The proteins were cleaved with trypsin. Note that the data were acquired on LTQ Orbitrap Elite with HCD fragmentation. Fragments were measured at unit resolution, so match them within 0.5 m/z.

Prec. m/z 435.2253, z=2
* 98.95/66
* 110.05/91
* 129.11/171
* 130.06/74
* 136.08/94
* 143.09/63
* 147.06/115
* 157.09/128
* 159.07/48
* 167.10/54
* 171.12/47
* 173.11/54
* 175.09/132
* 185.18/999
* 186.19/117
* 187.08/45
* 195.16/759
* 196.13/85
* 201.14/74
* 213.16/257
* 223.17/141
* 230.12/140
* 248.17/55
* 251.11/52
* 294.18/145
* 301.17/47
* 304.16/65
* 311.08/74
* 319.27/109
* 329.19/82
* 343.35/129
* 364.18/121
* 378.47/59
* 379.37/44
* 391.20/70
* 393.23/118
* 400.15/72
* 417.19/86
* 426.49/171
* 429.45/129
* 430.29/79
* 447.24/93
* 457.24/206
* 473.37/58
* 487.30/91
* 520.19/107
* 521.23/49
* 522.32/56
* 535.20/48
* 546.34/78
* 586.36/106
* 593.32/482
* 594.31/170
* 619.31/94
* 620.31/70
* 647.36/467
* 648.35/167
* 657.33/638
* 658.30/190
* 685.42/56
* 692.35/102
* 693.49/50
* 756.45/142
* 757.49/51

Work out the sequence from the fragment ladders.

The 2+ precursor at m/z 435.2253 corresponds to a neutral mass of 868.436 Da.

Series: y; read from: C-terminus; start: water plus a proton (19.018):
y1 147.06: +128.04 = K/Q
y2 294.18: +147.12 = possibly F, or M(+15.99)
y3 457.24: +163.06 = Y
y4 586.36: +129.12 = E
y5 657.33: +70.97 = A
y6 756.45: +99.12 = V
Last y ion to MH+: 112.99 = L/I

Combined: LVAEY[147.12](K/Q). These steps give only the mass of each gap. L stands for leucine or isoleucine, which have the same mass.

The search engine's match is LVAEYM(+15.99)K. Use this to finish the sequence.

The gap of 147.12 is M(+15.99), calculated 147.035.
The whole peptide comes to 868.436 Da, against 868.436 measured.

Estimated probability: 0.99
Peak annotations:
- 185.18: a2
- 195.16: b2-H2O
- 657.33: y5
- 213.16: b2
- 457.24: y3
- 658.30: y5 13C
- 129.11: y1-H2O
- 426.49: parent-H2O²⁺
- 294.18: y2
- 756.45: y6
- 147.06: y1
- 586.36: y4
- 136.08: Y immonium
- 329.19: y5²⁺
- 757.49: y6 13C